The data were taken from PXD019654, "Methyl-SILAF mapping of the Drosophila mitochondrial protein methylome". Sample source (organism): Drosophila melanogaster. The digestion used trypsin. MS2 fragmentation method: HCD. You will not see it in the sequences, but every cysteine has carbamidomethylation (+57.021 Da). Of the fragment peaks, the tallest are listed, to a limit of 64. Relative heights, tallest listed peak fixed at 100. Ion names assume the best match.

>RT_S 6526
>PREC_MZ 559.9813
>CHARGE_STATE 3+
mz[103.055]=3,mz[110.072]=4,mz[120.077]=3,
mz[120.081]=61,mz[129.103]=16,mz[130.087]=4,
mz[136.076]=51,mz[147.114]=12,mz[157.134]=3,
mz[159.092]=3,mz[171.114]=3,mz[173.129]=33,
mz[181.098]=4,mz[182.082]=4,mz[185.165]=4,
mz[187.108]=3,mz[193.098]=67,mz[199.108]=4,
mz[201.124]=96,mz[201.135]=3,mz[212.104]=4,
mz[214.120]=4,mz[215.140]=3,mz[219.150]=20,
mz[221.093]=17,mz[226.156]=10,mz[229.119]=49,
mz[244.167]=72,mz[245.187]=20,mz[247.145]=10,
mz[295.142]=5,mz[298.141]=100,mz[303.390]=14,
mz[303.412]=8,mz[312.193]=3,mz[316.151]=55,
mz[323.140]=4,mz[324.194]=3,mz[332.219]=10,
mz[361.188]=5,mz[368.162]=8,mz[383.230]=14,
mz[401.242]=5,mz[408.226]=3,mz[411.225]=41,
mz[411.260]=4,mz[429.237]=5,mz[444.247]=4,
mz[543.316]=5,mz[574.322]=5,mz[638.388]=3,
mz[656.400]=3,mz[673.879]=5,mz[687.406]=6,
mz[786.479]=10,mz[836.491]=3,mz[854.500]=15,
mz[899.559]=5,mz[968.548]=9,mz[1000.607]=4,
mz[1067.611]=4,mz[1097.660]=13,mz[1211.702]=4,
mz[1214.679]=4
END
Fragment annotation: imm. F 120.081, y1-H2O 129.103, y1-NH3 130.087, imm. Y 136.076, y1 147.114, a2 193.098, b2 221.093, y2-H2O 226.156, y2 244.167, PTI internal 312.193, FVN internal 361.188, b3 368.162, PTIV internal 411.260, LSKD internal 444.247, y5 574.322, y6 687.406, y7 786.479, y8 899.559, y9 1000.607, y10 1097.660, y11 1211.702
Candidate sequences: {"GYFVNPTIVLSKDPK": "99%"}
Mods: none; Theoretical neutral mass: 1676.9138 Da; Error: +4.9 ppm; Stretches of unproven order: G1-Y2, S11-D13